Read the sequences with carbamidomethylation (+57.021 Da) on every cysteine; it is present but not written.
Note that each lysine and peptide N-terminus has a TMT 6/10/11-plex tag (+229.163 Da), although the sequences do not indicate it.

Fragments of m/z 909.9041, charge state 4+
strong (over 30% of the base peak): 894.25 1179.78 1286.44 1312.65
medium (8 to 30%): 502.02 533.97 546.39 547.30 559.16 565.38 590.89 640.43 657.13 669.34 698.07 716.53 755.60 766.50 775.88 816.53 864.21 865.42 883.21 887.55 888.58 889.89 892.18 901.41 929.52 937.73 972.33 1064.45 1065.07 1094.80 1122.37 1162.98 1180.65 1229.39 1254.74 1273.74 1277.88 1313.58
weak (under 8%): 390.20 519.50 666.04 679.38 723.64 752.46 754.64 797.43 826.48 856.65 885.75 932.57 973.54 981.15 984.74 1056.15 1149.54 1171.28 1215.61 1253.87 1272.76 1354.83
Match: YFEM[+15.9949]IHNVDDCGFSLNHPNQFFCESQR
Posterior probability: 0.99
Mods: oxidation on M4
Monoisotopic mass: 3635.5859 Da
Cleavages seen: 17 of 26
Taxon: Homo sapiens
Neutral mass: 3635.587 Da
Identified fragments: {"390.20": "y3", "519.50": "y4", "679.38": "y5", "826.48": "y6", "1215.61": "y9", "1312.65": "y10", "1064.45": "y17++", "1122.37": "y18++", "1179.78": "y19++", "1229.39": "y20++", "1286.44": "y21++", "1354.83": "y22++", "669.34": "b3", "816.53": "b4", "929.52": "b5", "533.97": "b6++", "590.89": "b7++", "640.43": "b8++", "698.07": "b9++", "755.60": "b10++", "864.21": "b12++", "981.15": "b14++", "1094.80": "b16++", "1162.98": "b17++", "775.88": "b17+++", "937.73": "b13++ or b21+++", "1313.58": "y10 iso1"}

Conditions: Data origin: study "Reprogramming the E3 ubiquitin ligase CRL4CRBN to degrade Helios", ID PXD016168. The sample was sourced from Homo sapiens. The sample: run type: fraction series; strain: Jurkat; material: cells; health: T-cell acute lymphoblastic leukemia cell line; time: 4 hours; tmt channels: vehicle (DMSO) x3, ALV1 1 µM, ALV2 1 µM; fraction: 13. The peptides come from proteins digested with trypsin. Instrument: Orbitrap Fusion Lumos (fragmentation by CID). Fragment m/z values are accurate only to about 0.5.